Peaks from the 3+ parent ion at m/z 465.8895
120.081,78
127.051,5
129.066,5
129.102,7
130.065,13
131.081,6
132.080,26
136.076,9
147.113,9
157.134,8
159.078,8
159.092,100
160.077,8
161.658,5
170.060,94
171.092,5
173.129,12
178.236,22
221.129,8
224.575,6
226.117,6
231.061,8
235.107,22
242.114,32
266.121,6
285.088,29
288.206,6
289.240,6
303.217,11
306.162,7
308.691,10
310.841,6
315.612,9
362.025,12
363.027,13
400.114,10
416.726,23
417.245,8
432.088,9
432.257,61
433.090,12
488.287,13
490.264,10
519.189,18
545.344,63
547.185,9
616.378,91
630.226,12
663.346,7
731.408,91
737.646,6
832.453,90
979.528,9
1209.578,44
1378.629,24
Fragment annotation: [(147.11, "y1"), (303.22, "y2"), (432.26, "y3"), (545.34, "y4"), (616.38, "y5"), (308.69, "y5++"), (731.41, "y6"), (832.45, "y7"), (416.73, "y7++"), (979.53, "y8"), (490.26, "y8++"), (1209.58, "y10"), (129.10, "y1-H2O"), (231.06, "int DD"), (120.08, "imm F"), (159.09, "imm W")]
Sequence: WDDFTDALERK
Estimated probability: 99%
Intensity explained: 57%; Cleavages seen: 9 of 10; Protein's organism: Trichoplusia ni; Residues the ladder does not order: none

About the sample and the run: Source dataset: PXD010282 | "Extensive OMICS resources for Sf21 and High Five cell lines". The study covers Spodoptera frugiperda and Trichoplusia ni. The sample: strain: High Five; material: cells; extract: tryptic peptides, high pH reversed-phase prefractionated; method: MaxQuant Andromeda peak list, HCD FTMS. Protease used: trypsin. Charge deconvolution was applied to those fragments whose charge was readable.